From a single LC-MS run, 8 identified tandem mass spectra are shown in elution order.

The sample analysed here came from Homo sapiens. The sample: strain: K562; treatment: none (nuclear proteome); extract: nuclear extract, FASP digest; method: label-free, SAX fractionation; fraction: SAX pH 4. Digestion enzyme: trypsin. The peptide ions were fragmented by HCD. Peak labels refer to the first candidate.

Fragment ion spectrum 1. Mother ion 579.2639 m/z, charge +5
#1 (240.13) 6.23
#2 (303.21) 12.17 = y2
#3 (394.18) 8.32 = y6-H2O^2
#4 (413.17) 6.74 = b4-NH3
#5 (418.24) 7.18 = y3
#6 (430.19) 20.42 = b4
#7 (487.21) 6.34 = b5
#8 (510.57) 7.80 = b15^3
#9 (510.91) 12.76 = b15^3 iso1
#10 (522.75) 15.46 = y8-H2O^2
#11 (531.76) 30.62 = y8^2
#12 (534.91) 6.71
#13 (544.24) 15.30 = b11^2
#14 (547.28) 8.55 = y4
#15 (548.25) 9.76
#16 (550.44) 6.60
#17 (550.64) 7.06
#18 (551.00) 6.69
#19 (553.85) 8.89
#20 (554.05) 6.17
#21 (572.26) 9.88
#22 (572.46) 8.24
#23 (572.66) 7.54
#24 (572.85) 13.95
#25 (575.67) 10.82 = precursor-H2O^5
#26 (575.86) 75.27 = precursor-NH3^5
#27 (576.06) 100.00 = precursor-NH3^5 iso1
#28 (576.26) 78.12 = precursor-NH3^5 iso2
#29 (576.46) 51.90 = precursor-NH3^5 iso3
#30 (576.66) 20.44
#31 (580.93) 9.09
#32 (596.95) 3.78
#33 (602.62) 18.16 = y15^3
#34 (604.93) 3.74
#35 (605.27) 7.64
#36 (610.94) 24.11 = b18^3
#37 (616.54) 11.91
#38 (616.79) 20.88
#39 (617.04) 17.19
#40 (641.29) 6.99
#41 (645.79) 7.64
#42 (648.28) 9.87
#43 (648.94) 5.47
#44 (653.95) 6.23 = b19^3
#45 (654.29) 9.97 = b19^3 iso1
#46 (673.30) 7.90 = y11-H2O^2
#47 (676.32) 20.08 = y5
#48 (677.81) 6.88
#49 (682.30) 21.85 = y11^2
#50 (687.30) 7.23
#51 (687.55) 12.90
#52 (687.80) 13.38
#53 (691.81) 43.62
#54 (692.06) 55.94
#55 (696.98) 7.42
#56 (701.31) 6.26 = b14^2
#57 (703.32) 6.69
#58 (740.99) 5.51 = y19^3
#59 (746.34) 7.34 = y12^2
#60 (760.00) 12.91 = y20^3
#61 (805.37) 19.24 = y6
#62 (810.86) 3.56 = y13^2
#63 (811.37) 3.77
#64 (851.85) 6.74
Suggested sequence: KGEDGKGNGEDGKEKGEDEKEEEDRK (confidence 90%)

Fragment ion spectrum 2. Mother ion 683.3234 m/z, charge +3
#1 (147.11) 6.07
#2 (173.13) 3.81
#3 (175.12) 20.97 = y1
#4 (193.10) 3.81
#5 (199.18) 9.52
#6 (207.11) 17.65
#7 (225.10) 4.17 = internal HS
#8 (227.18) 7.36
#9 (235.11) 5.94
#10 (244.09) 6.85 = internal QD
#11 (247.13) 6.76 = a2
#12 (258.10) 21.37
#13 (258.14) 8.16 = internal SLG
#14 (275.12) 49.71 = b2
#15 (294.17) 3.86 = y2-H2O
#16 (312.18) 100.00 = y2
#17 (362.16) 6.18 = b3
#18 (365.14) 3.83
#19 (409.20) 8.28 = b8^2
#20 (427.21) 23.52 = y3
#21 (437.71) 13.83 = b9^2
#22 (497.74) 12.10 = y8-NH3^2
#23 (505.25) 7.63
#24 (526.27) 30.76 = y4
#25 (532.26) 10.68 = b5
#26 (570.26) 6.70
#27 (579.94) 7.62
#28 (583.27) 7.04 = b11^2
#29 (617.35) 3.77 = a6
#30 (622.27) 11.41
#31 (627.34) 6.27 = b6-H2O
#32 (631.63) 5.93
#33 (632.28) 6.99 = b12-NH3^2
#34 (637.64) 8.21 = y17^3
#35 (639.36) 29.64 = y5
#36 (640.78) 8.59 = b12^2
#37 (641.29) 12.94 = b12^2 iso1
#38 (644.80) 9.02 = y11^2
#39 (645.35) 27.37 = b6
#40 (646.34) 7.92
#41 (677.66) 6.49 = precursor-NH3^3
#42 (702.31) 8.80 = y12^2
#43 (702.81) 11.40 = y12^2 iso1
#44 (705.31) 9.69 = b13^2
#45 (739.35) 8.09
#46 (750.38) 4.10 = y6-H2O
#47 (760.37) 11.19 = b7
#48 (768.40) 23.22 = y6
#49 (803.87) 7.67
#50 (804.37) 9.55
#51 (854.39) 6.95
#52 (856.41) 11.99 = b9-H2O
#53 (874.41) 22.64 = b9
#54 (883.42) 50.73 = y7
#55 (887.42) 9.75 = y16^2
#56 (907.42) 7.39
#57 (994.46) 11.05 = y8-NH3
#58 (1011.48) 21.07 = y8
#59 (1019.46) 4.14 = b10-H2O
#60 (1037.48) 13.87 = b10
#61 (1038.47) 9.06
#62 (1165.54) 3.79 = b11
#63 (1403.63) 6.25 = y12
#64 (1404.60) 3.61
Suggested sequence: HHSLGLN(deam)GGYQDELVDHR (confidence 99%)

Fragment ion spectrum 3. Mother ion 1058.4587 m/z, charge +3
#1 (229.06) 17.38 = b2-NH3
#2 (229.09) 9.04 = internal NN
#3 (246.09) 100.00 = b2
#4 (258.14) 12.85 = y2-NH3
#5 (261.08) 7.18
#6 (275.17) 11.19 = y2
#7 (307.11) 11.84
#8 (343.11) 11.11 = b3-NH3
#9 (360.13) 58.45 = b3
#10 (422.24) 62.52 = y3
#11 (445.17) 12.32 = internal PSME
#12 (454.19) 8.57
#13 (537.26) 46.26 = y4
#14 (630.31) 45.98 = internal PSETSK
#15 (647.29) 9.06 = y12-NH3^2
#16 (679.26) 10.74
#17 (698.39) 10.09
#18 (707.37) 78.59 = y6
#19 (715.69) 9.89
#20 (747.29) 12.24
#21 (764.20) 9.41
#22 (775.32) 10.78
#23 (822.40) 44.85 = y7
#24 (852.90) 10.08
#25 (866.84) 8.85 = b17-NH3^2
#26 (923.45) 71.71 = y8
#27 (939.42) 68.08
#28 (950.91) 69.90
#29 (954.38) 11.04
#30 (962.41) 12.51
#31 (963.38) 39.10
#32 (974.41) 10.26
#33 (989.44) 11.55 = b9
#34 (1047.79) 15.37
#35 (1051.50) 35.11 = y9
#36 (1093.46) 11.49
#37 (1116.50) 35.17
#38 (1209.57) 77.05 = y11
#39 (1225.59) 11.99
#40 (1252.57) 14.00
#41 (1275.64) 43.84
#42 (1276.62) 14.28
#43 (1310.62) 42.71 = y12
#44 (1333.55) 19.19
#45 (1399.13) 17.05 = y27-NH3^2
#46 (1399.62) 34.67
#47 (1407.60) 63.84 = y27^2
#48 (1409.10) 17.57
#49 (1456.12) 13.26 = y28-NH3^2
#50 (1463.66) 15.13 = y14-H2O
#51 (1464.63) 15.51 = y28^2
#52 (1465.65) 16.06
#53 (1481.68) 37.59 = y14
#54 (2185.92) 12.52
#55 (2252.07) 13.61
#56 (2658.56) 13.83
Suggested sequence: MNNPSETSKPSMESGDGNTGTQTN(deam)GLDFQK (confidence 90%)

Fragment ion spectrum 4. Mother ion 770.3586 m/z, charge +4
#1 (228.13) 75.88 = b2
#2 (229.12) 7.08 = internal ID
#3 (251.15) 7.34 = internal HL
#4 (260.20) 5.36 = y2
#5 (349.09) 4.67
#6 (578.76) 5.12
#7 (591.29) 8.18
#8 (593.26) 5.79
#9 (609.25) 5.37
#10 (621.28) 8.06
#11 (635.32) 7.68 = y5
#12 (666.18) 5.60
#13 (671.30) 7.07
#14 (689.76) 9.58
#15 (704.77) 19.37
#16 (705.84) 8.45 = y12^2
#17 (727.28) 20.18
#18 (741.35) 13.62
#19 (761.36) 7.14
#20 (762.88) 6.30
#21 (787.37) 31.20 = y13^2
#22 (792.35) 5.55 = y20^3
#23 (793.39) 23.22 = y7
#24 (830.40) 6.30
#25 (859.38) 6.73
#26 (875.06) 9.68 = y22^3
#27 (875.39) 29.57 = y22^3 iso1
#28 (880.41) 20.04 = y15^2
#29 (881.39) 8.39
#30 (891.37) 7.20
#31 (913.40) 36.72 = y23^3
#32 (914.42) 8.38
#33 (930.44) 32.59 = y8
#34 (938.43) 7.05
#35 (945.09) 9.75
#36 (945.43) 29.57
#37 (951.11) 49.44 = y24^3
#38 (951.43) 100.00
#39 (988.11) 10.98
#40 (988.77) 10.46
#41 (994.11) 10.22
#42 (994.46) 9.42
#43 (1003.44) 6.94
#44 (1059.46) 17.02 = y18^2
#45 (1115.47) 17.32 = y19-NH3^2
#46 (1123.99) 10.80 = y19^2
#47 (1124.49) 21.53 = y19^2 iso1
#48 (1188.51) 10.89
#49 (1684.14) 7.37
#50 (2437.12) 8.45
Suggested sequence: VQIDTFKENEN(deam)GEYTEHLHSASC(cam)QIK (confidence 85%); or VQIDTFKEN(deam)ENGEYTEHLHSASC(cam)QIK (confidence 10%)
Too few site-determining ions to place the modification firmly.

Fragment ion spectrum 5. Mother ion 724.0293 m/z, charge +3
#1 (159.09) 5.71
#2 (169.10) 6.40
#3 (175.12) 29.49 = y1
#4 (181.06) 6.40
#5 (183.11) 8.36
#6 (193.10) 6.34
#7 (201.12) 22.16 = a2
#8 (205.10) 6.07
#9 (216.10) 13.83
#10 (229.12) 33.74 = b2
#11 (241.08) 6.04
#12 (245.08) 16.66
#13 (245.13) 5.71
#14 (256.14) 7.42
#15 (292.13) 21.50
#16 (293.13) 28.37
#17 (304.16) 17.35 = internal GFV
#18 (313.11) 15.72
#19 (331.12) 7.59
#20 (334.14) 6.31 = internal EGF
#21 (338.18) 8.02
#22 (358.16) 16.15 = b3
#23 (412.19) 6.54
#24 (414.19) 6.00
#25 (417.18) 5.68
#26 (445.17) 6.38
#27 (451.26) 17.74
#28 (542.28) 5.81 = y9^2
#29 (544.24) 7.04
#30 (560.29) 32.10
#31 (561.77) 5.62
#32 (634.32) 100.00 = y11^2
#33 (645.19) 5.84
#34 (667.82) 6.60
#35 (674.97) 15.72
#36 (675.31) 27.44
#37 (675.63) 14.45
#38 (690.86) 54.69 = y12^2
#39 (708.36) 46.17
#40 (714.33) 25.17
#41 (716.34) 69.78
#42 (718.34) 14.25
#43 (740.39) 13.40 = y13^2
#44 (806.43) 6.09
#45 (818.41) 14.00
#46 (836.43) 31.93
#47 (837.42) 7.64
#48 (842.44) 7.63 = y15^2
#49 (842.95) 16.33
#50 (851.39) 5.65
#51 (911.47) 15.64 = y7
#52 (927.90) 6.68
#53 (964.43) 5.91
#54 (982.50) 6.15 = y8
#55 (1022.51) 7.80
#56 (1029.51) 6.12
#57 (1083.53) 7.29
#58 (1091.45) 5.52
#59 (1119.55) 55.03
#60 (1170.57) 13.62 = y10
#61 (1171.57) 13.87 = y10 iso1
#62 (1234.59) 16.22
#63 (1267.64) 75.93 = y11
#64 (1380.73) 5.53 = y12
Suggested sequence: LDEEGFVLPSTANEDIHKR (confidence 99%)

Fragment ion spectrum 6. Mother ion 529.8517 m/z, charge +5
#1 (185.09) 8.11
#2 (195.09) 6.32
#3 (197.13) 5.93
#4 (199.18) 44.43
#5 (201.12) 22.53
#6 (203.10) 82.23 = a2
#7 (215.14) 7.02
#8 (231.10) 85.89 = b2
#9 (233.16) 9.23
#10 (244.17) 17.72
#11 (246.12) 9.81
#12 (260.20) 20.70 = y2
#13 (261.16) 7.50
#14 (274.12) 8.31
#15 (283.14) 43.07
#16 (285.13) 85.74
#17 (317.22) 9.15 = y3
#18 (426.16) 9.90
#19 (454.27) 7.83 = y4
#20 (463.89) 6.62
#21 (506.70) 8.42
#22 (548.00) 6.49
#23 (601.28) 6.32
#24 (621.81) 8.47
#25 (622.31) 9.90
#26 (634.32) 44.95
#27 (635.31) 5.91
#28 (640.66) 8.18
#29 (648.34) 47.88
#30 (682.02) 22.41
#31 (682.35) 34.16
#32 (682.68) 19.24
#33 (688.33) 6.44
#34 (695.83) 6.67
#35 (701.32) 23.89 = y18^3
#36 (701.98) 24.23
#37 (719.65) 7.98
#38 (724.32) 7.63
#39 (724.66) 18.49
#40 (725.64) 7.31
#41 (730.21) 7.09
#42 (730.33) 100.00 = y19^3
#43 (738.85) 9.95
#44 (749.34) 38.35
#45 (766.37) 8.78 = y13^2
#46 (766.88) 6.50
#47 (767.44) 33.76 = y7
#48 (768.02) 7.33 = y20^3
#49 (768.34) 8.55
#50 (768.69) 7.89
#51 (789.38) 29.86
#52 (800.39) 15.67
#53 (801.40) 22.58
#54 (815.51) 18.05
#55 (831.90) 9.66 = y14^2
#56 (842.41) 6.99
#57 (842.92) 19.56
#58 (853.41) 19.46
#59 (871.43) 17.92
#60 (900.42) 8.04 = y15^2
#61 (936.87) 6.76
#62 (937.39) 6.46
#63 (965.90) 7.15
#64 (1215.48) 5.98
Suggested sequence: TEIISGMNHMYEDNDKDVVHGLK (confidence 99%)

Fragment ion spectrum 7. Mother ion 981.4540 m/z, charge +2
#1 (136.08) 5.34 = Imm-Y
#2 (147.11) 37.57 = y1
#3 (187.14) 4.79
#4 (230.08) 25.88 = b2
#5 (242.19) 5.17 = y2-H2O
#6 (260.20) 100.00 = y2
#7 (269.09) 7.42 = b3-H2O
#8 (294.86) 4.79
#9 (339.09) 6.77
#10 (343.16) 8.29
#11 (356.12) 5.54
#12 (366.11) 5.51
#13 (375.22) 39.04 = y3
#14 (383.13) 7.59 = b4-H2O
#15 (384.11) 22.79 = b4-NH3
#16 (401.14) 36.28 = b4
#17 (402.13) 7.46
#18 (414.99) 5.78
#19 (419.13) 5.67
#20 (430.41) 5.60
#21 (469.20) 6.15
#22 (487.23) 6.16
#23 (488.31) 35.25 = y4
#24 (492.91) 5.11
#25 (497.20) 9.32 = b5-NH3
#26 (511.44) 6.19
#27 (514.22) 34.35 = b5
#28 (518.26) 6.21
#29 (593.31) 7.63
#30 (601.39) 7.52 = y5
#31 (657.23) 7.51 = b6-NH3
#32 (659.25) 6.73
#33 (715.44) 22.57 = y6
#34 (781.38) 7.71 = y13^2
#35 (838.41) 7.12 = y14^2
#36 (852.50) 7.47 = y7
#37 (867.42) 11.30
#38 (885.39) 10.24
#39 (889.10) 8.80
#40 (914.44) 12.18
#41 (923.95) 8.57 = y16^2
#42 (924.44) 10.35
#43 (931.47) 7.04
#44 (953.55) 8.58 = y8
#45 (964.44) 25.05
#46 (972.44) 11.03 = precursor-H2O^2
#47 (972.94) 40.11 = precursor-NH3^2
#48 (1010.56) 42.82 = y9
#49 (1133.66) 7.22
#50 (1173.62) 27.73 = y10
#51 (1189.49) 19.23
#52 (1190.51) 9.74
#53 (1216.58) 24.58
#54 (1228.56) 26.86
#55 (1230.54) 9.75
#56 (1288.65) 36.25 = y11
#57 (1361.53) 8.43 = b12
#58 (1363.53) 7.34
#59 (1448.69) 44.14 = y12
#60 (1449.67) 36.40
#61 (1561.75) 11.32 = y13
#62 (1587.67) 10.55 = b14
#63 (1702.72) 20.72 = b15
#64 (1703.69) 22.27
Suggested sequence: DNGNLC(cam)DYGTHNILDLK (confidence 99%)

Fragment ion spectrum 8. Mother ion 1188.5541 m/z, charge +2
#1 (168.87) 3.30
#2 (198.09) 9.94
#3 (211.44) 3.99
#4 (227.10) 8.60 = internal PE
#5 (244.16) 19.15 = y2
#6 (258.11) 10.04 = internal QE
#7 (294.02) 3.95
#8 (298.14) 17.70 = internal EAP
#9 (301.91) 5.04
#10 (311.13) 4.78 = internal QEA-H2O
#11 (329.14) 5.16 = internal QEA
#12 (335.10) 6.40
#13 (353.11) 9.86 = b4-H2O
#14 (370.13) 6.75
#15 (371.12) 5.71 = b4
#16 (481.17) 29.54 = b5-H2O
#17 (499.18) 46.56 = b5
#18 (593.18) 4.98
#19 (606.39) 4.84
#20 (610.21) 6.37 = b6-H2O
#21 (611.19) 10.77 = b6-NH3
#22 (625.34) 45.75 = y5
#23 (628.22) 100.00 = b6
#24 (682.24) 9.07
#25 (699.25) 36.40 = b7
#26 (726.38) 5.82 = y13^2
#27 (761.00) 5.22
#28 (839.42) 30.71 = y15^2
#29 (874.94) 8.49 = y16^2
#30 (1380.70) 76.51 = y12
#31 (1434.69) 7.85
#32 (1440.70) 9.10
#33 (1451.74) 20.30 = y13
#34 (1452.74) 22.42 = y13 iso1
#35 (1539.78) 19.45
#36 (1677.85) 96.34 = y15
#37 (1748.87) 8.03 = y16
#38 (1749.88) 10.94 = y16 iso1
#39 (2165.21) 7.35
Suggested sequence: (pyro)-QDGSQEAPEAPLSSELEPFHPK (confidence 90%)